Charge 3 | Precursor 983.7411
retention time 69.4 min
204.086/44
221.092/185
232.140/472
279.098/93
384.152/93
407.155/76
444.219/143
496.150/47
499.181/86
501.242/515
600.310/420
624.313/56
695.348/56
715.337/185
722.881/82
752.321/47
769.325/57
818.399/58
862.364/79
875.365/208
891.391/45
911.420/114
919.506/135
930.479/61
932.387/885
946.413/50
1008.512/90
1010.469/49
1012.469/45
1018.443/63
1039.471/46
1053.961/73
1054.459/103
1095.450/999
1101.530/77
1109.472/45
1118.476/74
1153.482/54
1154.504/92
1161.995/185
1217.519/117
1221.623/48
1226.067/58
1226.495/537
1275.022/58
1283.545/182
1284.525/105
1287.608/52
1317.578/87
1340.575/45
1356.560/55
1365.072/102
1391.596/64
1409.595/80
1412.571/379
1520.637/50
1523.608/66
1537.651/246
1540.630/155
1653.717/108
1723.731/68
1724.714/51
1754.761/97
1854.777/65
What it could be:
  GYYN[+0.9840]QSEAGSHTLQWMYGC[+57.0215]DVGPDGR, probability 95%
Mods: deamidation on N4 and carbamidomethylation on C19; Precursor error: -3.9 ppm
Matched peaks:
204.086/44 (?)
221.092/185 (b2+)
232.140/472 (y2+)
279.098/93 (int. YN[+0.9840])
384.152/93 (b3+)
407.155/76 (int. YN[+0.9840]Q)
444.219/143 (y4+)
496.150/47 (int. YGC[+57.0215]D)
499.181/86 (b4+)
501.242/515 (y5+)
600.310/420 (y6+)
624.313/56 (?)
695.348/56 (?)
715.337/185 (y7+)
722.881/82 (?)
752.321/47 (?)
769.325/57 (b14++)
818.399/58 (?)
862.364/79 (b15++)
875.365/208 (y8+)
891.391/45 (?)
911.420/114 (?)
919.506/135 (?)
930.479/61 (?)
932.387/885 (y9+)
946.413/50 (y16++)
1008.512/90 (?)
1010.469/49 (?)
1012.469/45 (?)
1018.443/63 (y18++)
1039.471/46 (?)
1053.961/73 (y19++)
1054.459/103 (y19++ M+1)
1095.450/999 (y10+)
1101.530/77 (?)
1109.472/45 (y20-H2O++)
1118.476/74 (y20++)
1153.482/54 (y21-NH3++)
1154.504/92 (?)
1161.995/185 (y21++)
1217.519/117 (y22-NH3++)
1221.623/48 (?)
1226.067/58 (?)
1226.495/537 (y11+)
1275.022/58 (y23-NH3++)
1283.545/182 (y23++)
1284.525/105 (?)
1287.608/52 (?)
1317.578/87 (?)
1340.575/45 (?)
1356.560/55 (y24-NH3++)
1365.072/102 (y24++)
1391.596/64 (b13-H2O+)
1409.595/80 (b13+)
1412.571/379 (y12+)
1520.637/50 (b14-NH3+)
1523.608/66 (y13-NH3+)
1537.651/246 (b14+)
1540.630/155 (y13+)
1653.717/108 (y14+)
1723.731/68 (b15+)
1724.714/51 (?)
1754.761/97 (y15+)
1854.777/65 (b16+)

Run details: Organism(s): Homo sapiens. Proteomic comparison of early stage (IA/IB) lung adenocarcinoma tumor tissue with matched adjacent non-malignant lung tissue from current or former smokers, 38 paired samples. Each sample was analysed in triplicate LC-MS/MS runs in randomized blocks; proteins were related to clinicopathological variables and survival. Recorded for this sample: material: lung tissue; clinical group: lung adenocarcinoma tumor; method: nanoLC-MS/MS, Q Exactive Plus, data-dependent, label-free. Fragmentation = HCD.